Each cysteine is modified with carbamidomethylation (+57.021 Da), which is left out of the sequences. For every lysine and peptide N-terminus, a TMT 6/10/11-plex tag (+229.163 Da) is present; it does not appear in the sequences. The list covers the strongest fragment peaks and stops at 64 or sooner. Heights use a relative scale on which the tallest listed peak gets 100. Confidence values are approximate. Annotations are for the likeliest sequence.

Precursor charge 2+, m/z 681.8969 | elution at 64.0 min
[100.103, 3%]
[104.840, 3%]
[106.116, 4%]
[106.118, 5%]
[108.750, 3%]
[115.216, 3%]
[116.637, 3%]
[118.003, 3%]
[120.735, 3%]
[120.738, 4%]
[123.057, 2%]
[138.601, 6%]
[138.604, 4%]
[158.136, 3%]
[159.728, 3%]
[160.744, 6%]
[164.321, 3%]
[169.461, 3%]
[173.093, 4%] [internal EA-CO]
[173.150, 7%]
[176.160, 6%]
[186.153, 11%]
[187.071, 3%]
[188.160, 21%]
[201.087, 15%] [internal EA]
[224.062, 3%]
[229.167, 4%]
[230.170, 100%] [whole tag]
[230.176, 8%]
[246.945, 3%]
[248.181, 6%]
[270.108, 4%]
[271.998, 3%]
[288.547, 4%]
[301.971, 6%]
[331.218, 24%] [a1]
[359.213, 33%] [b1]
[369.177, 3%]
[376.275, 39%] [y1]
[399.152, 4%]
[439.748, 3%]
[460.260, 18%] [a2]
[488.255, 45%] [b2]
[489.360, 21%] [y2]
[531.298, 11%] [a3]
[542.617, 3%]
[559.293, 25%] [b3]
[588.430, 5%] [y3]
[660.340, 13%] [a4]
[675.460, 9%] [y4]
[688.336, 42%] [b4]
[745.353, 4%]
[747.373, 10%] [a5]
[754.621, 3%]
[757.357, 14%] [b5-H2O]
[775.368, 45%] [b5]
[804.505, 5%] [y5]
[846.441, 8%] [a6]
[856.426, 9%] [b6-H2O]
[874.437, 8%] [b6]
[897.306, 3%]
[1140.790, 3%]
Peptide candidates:
#1 EEAESVIK (0.99)
Modified residues: only the fixed ones
Molecular formula: C54[13C]8H105N11[15N]2O20
Intensity explained: 74%
Bonds covered: 7 of 7
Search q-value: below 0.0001
Precursor neutral mass: 1361.779 Da

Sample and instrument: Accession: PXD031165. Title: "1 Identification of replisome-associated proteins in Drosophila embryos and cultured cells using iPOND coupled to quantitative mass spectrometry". This sample is of Drosophila melanogaster origin. EdU pulse (about 10 min) or thymidine chase (30 min), formaldehyde fixation, click biotinylation, streptavidin capture; trypsin digestion, TMT10plex labelling, MudPIT LC-MS/MS on Exploris 480 (embryos) or Q Exactive HF (S2 cells), Proteome Discoverer search results. Recorded for this sample: material: whole embryos; time: 3-5 h after egg laying (post-MZT); extract: iPOND streptavidin pull-down of EdU-labelled nascent chromatin; multiplexed conditions: EdU pulse and thymidine chase replicates. Cleavage enzyme: trypsin. Fragmentation by HCD.